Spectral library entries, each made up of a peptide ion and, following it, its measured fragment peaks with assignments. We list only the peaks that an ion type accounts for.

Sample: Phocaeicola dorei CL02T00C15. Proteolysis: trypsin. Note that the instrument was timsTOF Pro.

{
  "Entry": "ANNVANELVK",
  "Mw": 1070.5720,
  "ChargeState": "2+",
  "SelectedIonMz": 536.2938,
  "mz_array": [246.1815, 283.1022, 300.1317, 315.1288, 328.1637, 357.1775, 359.2621, 371.2055, 382.1703, 399.2039, 414.1983, 428.2135, 488.3016, 527.2822, 527.7828, 585.3192, 602.3502, 673.3854, 713.3145, 772.4560, 869.4725, 886.4946],
  "intensity_array": [4, 6, 9, 5, 4, 8, 5, 6, 5, 5, 8, 12, 7, 8, 13, 5, 22, 100, 5, 24, 7, 30],
  "ion": ["y2", "b3-NH3", "b3", "int ANE", "int NNV", "int NEL", "y3", "a4", "b4-NH3", "b4", "int VANE", "int ANEL", "y4", "precursor-H2O^2", "precursor-NH3^2", "y5-NH3", "y5", "y6", "b7", "y7", "y8-NH3", "y8"]
}
Chance of being right: 0.99

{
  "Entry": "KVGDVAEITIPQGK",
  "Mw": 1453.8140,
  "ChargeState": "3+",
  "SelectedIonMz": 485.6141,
  "mz_array": [204.1353, 315.1718, 332.1900, 400.2153, 411.2321, 429.2453, 434.2476, 471.2911, 499.2865, 519.3025, 542.3277, 570.3192, 643.3735, 699.3699, 756.4679, 812.4455, 895.4988, 913.4945],
  "intensity_array": [7, 9, 10, 20, 6, 100, 6, 14, 18, 7, 32, 35, 43, 51, 11, 8, 6, 6],
  "ion": ["y2", "y3-NH3", "y3", "b4", "y4-H2O", "y4", "y8-H2O^2", "a5", "b5", "y10-H2O^2", "y5", "b6", "y6", "b7", "y7", "b8", "b9-H2O", "b9"]
}
Chance of being right: 0.99

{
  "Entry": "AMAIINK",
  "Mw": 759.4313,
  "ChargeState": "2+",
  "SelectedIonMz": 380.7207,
  "mz_array": [244.1654, 261.1560, 274.1217, 374.2409, 470.2953, 487.3221, 558.3596, 689.3986],
  "intensity_array": [41, 25, 5, 33, 6, 27, 100, 10],
  "ion": ["y4^2", "y2", "b3", "y3", "y4-NH3", "y4", "y5", "y6"]
}
Chance of being right: 0.98

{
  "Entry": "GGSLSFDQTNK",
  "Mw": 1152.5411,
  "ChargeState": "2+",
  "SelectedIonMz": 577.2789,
  "mz_array": [362.1981, 384.1907, 402.1967, 478.1937, 490.2609, 511.2499, 568.2756, 568.7719, 587.2817, 605.2867, 734.3420, 752.3553, 821.3808, 839.3911, 952.4730],
  "intensity_array": [6, 7, 6, 6, 8, 14, 10, 11, 4, 31, 4, 57, 6, 100, 14],
  "ion": ["y3", "b5-H2O", "b5", "int SFDQ", "y4", "y9-H2O^2", "precursor-H2O^2", "precursor-H2O^2 isotope", "y5-H2O", "y5", "y6-H2O", "y6", "y7-H2O", "y7", "y8"]
}
Chance of being right: 0.99